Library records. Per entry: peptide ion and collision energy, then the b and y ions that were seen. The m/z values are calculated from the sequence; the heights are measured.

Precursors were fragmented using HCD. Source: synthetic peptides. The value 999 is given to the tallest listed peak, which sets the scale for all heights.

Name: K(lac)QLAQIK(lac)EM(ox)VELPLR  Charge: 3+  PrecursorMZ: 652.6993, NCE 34
175.12	519	y1
288.20	70	y2
329.18	560	b2
385.26	603	y3
442.27	572	b3
498.34	787	y4
513.30	410	b4
627.38	999	y5
641.36	354	b5
726.45	718	y6
754.45	557	b6
873.49	317	y7
1002.53	619	y8
1083.60	104	b8
1202.64	183	y9

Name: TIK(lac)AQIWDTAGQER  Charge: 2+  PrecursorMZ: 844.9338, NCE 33
175.12	999	y1
215.14	452	b2
415.26	250	b3
489.24	150	y4
661.33	246	y6
776.35	178	y7
962.43	482	y8
1075.52	231	y9
1274.61	238	y11

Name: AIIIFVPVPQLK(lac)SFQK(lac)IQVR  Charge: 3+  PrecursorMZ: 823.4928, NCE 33
175.12	407	y1
185.13	580	b2
274.19	145	y2
298.21	834	b3
402.25	360	y3
411.30	292	b4
515.33	290	y4
558.36	172	b5
657.43	88	b6
695.91	38	y10^2
715.45	258	y5
808.46	815	y12^2
843.50	283	y6
858.00	25	y13^2
906.52	46	y14^2
956.06	39	y15^2
990.57	342	y7
1077.61	999	y8
1277.72	557	y9
1390.81	435	y10
1518.86	58	y11
1615.92	496	y12
1714.98	27	y13
1812.04	78	y14

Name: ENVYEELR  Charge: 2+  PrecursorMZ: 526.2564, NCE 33
175.12	282	y1
288.20	33	y2
343.16	242	b3
417.25	59	y3
546.29	62	y4
709.35	999	y5

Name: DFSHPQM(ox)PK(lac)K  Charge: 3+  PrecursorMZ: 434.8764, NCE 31
147.11	293	y1
222.64	67	y3^2
263.10	366	b2
296.16	10	y4^2
347.23	219	y2
356.66	20	b6^2
408.72	372	y6^2
430.17	14	b7^2
444.28	999	y3
477.25	97	y7^2
487.19	24	b4
520.76	848	y8^2
584.25	32	b5
591.32	117	y4
594.30	305	y9^2
719.38	97	y5
816.43	963	y6
953.49	4	y7

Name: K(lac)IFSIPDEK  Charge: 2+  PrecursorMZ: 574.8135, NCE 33
147.11	44	y1
276.16	231	y2
314.21	205	b2
391.18	45	y3
418.21	3	y7^2
461.28	74	b3
488.24	999	y4
548.31	29	b4
601.32	83	y5
661.39	12	b5
688.35	134	y6
835.42	636	y7
948.50	88	y8
1002.51	10	b8

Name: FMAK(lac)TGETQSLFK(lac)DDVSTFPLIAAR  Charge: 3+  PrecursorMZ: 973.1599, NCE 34
175.12	999	y1
279.12	143	b2
317.19	163	y3
550.27	134	b4
640.41	440	y6
787.48	189	y7
888.53	318	y8
975.56	979	y9
1189.66	175	y11
1244.60	328	b21^2
1304.68	499	y12
1504.80	224	y13

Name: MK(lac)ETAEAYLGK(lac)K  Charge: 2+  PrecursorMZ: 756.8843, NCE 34
147.11	307	y1
332.16	986	b2
347.23	580	y2
404.25	766	y3
461.21	483	b3
517.33	569	y4
562.25	72	b4
680.40	368	y5
751.43	412	y6
880.48	378	y7
951.51	446	y8
1052.56	765	y9
1181.60	999	y10
1381.72	46	y11

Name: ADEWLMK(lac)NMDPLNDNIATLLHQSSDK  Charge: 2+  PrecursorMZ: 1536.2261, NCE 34
147.11	92	y1
187.07	304	b2
262.14	69	y2
316.11	514	b3
436.20	427	y4
502.19	584	b4
564.26	353	y5
615.28	634	b5
701.32	999	y6
746.32	229	b6
814.41	549	y7
927.49	339	y8
946.43	188	b7
1028.54	432	y9
1060.48	93	b8
1099.57	457	y10
1212.66	97	y11
1326.70	270	y12
1441.73	91	y13
1765.91	465	y16

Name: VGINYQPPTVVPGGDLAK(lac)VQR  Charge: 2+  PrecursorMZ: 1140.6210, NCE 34
175.12	67	y1
270.18	34	b3
303.18	27	y2
384.22	60	b4
402.25	34	y3
547.29	81	b5
556.81	26	y10^2
602.36	18	y4
673.40	18	y5
675.35	56	b6
754.93	24	y14^2
786.48	218	y6
803.45	426	y15^2
901.51	21	y7
1015.55	59	y9
1053.57	12	b20^2
1112.61	918	y10
1211.67	222	y11
1310.74	50	y12
1411.79	60	y13
1508.84	211	y14
1605.90	999	y15
1733.95	28	y16

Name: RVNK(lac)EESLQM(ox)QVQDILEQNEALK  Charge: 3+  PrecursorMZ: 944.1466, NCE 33
147.11	507	y1
260.20	550	y2
460.28	172	y4
699.38	49	b5
828.42	76	b6
831.42	81	y7
944.50	999	y8
958.49	164	y16^2
1028.54	112	b8
1156.60	124	b9
1172.62	97	y10
1431.69	62	b11

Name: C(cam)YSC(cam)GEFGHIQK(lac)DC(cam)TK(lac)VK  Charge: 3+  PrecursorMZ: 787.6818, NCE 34
147.11	999	y1
246.18	555	y2
446.30	634	y3
547.34	322	y4
729.37	501	y11^2
1457.74	258	y11

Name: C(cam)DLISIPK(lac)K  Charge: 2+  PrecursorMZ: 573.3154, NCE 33
147.11	161	y1
347.23	63	y2
444.28	999	y3
557.37	103	y4
644.40	194	y5
757.48	123	y6
870.57	66	y7
985.59	26	y8